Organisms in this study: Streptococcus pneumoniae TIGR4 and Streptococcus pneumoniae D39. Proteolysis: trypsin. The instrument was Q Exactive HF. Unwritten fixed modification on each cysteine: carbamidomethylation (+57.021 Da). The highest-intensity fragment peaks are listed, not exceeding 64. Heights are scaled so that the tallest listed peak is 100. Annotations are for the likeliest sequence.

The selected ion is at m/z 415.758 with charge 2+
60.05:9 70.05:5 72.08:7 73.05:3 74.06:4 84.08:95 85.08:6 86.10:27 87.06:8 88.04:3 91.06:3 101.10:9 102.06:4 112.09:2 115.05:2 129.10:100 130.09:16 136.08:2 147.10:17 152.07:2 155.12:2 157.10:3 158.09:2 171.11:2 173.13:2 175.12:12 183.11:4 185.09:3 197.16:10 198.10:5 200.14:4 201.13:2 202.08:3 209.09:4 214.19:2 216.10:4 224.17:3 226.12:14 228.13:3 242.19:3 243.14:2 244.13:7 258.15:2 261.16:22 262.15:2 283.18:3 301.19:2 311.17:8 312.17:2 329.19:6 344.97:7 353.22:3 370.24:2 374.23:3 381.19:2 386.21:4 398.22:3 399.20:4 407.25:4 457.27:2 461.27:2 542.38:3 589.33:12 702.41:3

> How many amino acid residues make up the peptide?
A total of 8 residues.

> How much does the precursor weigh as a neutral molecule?
In daltons, 829.501, from (m/z − 1.00728) × 2.

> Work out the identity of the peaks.
imm. K-NH3 at 84.08 | imm. L/I at 86.10 | imm. N at 87.06 | y1-H2O at 129.10 | a2 at 214.19 | b2-H2O at 224.17 | b2 at 242.19 | y2-H2O at 243.14 | y2-NH3 at 244.13 | y5-NH3++ at 258.15 | y2 at 261.16 | b4-NH3 at 353.22 | b4 at 370.24 | precursor-NH3++ at 407.25 | b5 at 457.27 | y4 at 461.27 | y6 at 589.33 | y7 at 702.41

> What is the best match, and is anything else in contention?
KLGASINK [secure, 98%]

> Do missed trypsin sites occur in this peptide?
Missed cleavage count: 1; located after K1.

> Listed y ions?
y2, y4, y6 and y7.

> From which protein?
Protein RecA (recA, Q04IM6, Streptococcus pneumoniae), residues 190 to 197.

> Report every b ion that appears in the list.
b2, b4 and b5.